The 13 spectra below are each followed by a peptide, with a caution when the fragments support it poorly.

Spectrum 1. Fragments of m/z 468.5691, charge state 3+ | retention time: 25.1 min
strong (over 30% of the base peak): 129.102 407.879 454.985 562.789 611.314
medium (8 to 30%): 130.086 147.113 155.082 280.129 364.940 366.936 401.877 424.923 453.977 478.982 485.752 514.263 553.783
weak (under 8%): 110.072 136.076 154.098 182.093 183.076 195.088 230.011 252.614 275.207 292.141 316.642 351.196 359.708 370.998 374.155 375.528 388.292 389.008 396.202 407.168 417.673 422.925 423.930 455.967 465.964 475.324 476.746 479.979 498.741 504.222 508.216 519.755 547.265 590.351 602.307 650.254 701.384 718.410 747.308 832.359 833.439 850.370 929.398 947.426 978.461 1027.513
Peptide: [-17.0265]-QAPPGHDQDSLKK - 99%
Calculated mass: 1402.6841 Da
Cleavages seen: 11 of 12
Annotated peaks:
imm(H)	110.072
y1-H2O	129.102
y1-NH3	130.086
y1	147.113
a2	155.082
b2	183.076
int(GH)	195.088
y2	275.207
b3	280.129
int(PGH)	292.141
y6-NH3++	351.196
y6++	359.708
y10+++	375.528
y3	388.292
int(PGHD)	407.168
y11+++	407.879
y4	475.324
y8-H2O++	476.746
y8++	485.752
int(PPGHD)	504.222
y9++	514.263
y10-H2O++	553.783
y10++	562.789
y5	590.351
y11-H2O++	602.307
y11++	611.314
int(PGHDQD)	650.254
y6-NH3	701.384
y6	718.410
y7	833.439
y9	1027.513

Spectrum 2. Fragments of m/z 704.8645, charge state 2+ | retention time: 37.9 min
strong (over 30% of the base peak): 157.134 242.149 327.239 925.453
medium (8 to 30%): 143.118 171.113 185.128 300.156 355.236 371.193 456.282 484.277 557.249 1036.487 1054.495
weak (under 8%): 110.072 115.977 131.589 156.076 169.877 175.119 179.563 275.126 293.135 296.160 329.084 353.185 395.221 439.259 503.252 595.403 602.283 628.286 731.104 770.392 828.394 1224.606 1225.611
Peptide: AIGIEPSLATYHH - 99%
Calculated mass: 1407.7147 Da
Cleavages seen: 10 of 12
Annotated peaks:
imm(H)	110.072
int(IG-CO)	143.118
y1	156.076
a2	157.134
int(IG)	171.113
b2	185.128
b3	242.149
y2-H2O	275.126
y2	293.135
int(GIE)	300.156
a4	327.239
b4	355.236
y6++	371.193
a5	456.282
b5	484.277
y4	557.249
y5	628.286
y7	828.394
y8	925.453
y9-H2O	1036.487
y9	1054.495
y11	1224.606
y11 isotope	1225.611

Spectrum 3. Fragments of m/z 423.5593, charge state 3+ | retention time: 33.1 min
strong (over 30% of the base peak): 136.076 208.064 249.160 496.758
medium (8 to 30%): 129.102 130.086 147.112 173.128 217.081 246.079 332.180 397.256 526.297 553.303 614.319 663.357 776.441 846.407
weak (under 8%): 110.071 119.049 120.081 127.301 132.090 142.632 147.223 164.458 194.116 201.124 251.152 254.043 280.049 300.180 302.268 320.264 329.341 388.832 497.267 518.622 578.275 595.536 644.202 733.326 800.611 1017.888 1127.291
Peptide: YLSELHEHLK - 99%
Calculated mass: 1267.6561 Da
Cleavages seen: 7 of 9
Annotated peaks:
imm(H)	110.071
y1-H2O	129.102
y1-NH3	130.086
imm(Y)	136.076
y1	147.112
int(LS-CO)	173.128
int(LS)	201.124
int(SE)	217.081
a2	249.160
int(LH)	251.152
y5++	332.180
y3	397.256
y8++	496.758
y4	526.297
y9++	553.303
y5	663.357
y6	776.441

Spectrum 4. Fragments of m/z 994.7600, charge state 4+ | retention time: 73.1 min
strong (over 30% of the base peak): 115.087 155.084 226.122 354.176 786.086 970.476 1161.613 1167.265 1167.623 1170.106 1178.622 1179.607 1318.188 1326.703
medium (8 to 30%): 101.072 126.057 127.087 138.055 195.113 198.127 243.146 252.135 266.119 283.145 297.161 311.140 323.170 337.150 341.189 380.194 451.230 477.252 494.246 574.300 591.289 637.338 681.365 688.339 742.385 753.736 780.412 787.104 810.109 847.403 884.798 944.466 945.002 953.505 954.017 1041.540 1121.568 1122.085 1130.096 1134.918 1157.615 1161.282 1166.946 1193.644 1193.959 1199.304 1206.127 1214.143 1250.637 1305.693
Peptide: PQGPPPPAGGNPQQPQAPPAGQPQGPPRPPQGGRPSRPPQ selected as M+1 - 80%; or PQGPPPPAGGNPQQ[+0.9840]PQAPPAGQPQGPPRPPQGGRPSRPPQ - 5%; or other - 15%
Annotated peaks (first sequence):
imm(Q)	101.072
int(PP)	195.113
a2	198.127
b2	226.122
int(GPP)	252.135
b3-NH3	266.119
b3	283.145
y3-H2O	323.170
y6++	341.189
int(PQQ)	354.176
b4	380.194
int(PQQP)	451.230
b5	477.252
b6	574.300
y12++	637.338
y6	681.365
b8	742.385
y22+++	753.736
y23+++	786.086
y26+++	884.798
y18-NH3++	945.002
y18++	953.505
b11	970.476
y22-NH3++	1121.568
y22++	1130.096
y35+++	1166.946
y23-NH3++	1170.106
y23++	1178.622
y36+++	1199.304
y24++	1214.143
y38+++	1250.637
y26-NH3++	1318.188
y26++	1326.703

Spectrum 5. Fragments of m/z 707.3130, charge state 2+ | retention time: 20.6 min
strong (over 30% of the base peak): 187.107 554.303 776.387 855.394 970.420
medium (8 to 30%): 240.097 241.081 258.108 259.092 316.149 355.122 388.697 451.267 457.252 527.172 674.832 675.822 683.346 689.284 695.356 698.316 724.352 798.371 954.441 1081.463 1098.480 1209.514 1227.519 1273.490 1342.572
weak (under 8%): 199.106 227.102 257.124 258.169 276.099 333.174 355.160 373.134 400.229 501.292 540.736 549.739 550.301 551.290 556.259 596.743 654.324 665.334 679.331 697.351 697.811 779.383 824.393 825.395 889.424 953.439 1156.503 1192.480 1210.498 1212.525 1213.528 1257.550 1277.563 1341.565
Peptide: SVEQDGDEPGPQR - 99%
Calculated mass: 1412.6168 Da
Cleavages seen: 9 of 12
Annotated peaks:
b2	187.107
int(EP-CO)	199.106
int(EP)	227.102
int(EQ-H2O)	240.097
int(EQ)	258.108
b3	316.149
y6-H2O++	333.174
int(EQD-H2O)	355.122
int(EQD)	373.134
y3	400.229
y4	457.252
y10-H2O++	540.736
y10++	549.739
y5	554.303
y6-H2O	665.334
y6	683.346
precursor-H2O++	698.316
y7	798.371
y8	855.394
y9	970.420
y10	1098.480
y11-H2O	1209.514
y11-NH3	1210.498
y11	1227.519

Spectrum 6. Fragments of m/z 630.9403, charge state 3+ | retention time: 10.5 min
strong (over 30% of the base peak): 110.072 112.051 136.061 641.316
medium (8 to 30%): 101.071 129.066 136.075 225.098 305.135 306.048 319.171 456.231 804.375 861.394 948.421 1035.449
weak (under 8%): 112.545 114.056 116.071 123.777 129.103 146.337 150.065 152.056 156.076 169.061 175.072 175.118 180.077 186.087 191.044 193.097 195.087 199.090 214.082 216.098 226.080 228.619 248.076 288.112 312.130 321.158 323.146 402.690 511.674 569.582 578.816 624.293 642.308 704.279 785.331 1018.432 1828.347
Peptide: GQHSSGSSQSSGYGQHGSR - 99%
Calculated mass: 1889.8001 Da
Cleavages seen: 10 of 18
Annotated peaks:
imm(Q)	101.071
imm(H)	110.072
imm(Y)	136.075
b2-NH3	169.061
int(SS)	175.072
y1	175.118
b2	186.087
int(HG)	195.087
int(SQ)	216.098
int(HS)	225.098
y4++	228.619
b3-H2O	305.135
b7-H2O++	312.130
y3	319.171
y6++	321.158
b3	323.146
y7++	402.690
y4	456.231
y6	641.316
y7	804.375
y8	861.394
y9	948.421
y10-NH3	1018.432
y10	1035.449

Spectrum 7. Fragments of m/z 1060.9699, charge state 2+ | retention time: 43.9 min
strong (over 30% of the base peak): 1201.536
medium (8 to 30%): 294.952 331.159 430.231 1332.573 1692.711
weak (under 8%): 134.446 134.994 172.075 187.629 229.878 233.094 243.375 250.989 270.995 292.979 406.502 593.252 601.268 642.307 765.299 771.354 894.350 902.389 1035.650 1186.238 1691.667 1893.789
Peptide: TSAAVTEEMPPLEGDDDTSR - 90%
Calculated mass: 2119.9216 Da
Cleavages seen: 7 of 19
Annotated peaks:
b4	331.159
b5	430.231
y5	593.252
y11++	601.268
b7-H2O	642.307
y7	765.299
b8-H2O	771.354
y8	894.350
b9-H2O	902.389
y11	1201.536
y12	1332.573

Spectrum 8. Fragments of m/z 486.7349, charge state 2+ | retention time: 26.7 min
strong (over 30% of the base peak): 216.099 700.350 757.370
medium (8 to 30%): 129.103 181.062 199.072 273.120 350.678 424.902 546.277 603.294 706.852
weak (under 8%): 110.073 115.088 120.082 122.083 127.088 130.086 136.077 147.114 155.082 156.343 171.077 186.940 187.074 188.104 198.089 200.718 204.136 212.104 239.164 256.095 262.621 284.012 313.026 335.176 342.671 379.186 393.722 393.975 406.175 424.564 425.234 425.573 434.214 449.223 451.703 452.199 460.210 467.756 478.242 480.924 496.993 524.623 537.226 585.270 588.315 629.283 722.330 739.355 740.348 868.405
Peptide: SQGPGPNMGK - 99%
Calculated mass: 971.4495 Da
Cleavages seen: 8 of 9
Annotated peaks:
int(GP-CO)	127.088
y1-H2O	129.103
y1-NH3	130.086
y1	147.114
int(GP)	155.082
a2	188.104
b2-H2O	198.089
b2-NH3	199.072
y2	204.136
int(PN)	212.104
b2	216.099
b3-NH3	256.095
b3	273.120
y3	335.176
y7++	350.678
y8++	379.186
y4	449.223
y5	546.277
y6	603.294
y7	700.350
y8-NH3	740.348
y8	757.370
y9-NH3	868.405

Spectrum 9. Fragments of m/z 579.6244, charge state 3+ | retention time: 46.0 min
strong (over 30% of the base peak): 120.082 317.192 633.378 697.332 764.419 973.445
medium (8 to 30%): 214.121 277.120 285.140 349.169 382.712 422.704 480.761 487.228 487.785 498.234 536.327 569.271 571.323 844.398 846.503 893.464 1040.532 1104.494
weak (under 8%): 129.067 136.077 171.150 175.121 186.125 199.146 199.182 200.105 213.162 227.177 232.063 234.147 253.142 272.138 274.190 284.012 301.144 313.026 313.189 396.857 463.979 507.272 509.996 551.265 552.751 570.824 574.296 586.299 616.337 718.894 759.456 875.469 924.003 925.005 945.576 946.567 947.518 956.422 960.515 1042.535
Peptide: RDPEAQFEMPYVVR - 99%
Calculated mass: 1735.8352 Da
Cleavages seen: 10 of 13
Annotated peaks:
imm(F)	120.082
imm(Y)	136.077
int(VV-CO)	171.150
y1	175.121
int(VV)	199.146
int(AQ)	200.105
b2	272.138
y2	274.190
int(FE)	277.120
b5++	285.140
y5++	317.192
b6++	349.169
y6++	382.712
b7++	422.704
b8++	487.228
b4	498.234
y4	536.327
b5-H2O	551.265
b9++	552.751
b5	569.271
y5	633.378
b6	697.332
y6	764.419
b7	844.398
y7	893.464
b8-NH3	956.422
b8	973.445
y8	1040.532
b9	1104.494

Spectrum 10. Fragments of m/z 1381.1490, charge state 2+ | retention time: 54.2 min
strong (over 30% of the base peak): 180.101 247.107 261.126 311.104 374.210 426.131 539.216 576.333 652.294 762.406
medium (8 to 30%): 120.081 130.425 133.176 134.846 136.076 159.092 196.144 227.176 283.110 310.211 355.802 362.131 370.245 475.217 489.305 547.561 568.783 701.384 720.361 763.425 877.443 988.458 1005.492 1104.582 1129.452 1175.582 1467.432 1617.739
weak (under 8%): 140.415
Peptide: ILM[+15.9949]YDITNEESFNAVQDWSTQIK - 90%
Calculated mass: 2760.2953 Da
Cleavages seen: 10 of 22
Annotated peaks:
imm(F)	120.081
imm(Y)	136.076
imm(W)	159.092
b2	227.176
int(LM[+15.9949])	261.126
int(M[+15.9949]Y-CO)	283.110
b3-CH4SO	310.211
int(M[+15.9949]Y)	311.104
y3-H2O	370.245
b3	374.210
int(M[+15.9949]YD)	426.131
y4	489.305
int(LM[+15.9949]YD)	539.216
y5	576.333
b5	652.294
b6-CH4SO	701.384
y6	762.406
y7	877.443
y8-NH3	988.458
y8	1005.492
y9	1104.582
y10	1175.582

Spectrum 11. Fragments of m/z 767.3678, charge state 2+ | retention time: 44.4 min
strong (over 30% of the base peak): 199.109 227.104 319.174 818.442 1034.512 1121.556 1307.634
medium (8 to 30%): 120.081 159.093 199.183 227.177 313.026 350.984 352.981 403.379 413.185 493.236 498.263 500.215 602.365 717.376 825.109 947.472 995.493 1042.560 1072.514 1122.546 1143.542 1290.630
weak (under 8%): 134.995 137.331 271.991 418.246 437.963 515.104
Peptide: PEWSSETDALVGSR - 99%
Calculated mass: 1532.7107 Da
Cleavages seen: 8 of 13
Annotated peaks:
imm(W)	159.093
a2	199.109
b2	227.104
y3	319.174
b3	413.185
y4	418.246
b4	500.215
y6	602.365
y8	818.442
y9	947.472
y10	1034.512
y11	1121.556
y12	1307.634

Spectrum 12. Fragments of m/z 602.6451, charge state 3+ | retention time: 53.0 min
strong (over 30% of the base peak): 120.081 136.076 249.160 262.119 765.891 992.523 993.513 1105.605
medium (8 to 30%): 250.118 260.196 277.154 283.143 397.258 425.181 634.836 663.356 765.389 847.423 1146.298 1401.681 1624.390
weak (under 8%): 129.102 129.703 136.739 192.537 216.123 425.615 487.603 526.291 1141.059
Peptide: IYFNYLSELHEHLK - 99%
Calculated mass: 1804.9148 Da
Cleavages seen: 8 of 13
Annotated peaks:
imm(F)	120.081
y1-H2O	129.102
imm(Y)	136.076
a2	249.160
y2	260.196
int(FN)	262.119
b2	277.154
y3	397.258
int(YFN)	425.181
y4	526.291
y10++	634.836
y5	663.356
y12++	765.389
y12++ isotope	765.891
y8	992.523
y9	1105.605

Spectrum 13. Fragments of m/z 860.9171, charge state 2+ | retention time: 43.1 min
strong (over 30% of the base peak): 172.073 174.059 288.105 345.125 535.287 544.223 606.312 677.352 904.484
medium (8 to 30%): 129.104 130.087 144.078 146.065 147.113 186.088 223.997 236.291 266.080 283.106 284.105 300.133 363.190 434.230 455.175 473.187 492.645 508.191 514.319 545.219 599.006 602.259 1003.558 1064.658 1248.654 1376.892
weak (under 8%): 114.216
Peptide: [+42.0106]-MNGQASSVNIAATASEK - 99%
Calculated mass: 1719.8098 Da
Cleavages seen: 12 of 16
Annotated peaks:
y1-H2O	129.104
y1-NH3	130.087
int(NG-CO)	144.078
a1	146.065
y1	147.113
int(NG)	172.073
b1	174.059
int(GQ)	186.088
b2	288.105
int(NGQ)	300.133
b3	345.125
y3	363.190
y4	434.230
b4-H2O	455.175
b4	473.187
b5	544.223
y6	606.312
y7	677.352
y9	904.484
y10	1003.558
y13	1248.654

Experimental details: The sample is from Homo sapiens. The technique used to fragment the peptides was HCD.